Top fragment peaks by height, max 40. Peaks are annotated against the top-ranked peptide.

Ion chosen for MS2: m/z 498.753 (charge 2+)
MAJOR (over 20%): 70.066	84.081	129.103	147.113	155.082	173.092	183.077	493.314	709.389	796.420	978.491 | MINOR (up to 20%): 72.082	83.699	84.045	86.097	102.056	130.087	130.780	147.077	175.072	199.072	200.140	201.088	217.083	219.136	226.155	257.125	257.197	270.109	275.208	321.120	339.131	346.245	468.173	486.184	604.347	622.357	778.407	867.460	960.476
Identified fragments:
147.11	y1 +K
275.21	y2 +K
346.25	y3 +A
493.31	y4 +F
622.36	y5 +E
709.39	y6 +S
796.42	y7 +S
867.46	y8 +A
201.09	b2 +EA
129.10	y1-H2O
130.09	y1-NH3
257.20	y2-H2O
604.35	y5-H2O
778.41	y7-H2O
183.08	b2-H2O
270.11	b3-H2O
486.18	b5-H2O
102.06	a1
173.09	a2
147.08	SS-CO internal
175.07	SS internal
199.07	SE-H2O internal
200.14	AK internal
217.08	SE internal
84.05	imm E-H2O
84.08	imm K-NH3
Matches: {"EASSEFAKK": "almost certain"}
Modifications: none
Molecular formula: C43H69N11O16
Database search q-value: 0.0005
Protein: Pre-mRNA-splicing factor ATP-dependent RNA helicase PRP16 (DHX38, Q92620)
Position in protein: 514-522
Species: Homo sapiens

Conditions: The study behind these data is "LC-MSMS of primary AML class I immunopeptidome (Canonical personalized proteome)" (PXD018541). Taxonomy: Homo sapiens. Conditions of this sample: material: leukemic blasts; clinical group: acute myeloid leukemia; extract: MHC class I peptides. The peptides went into the measurement without being digested by a protease. MS instrument: Q Exactive HF.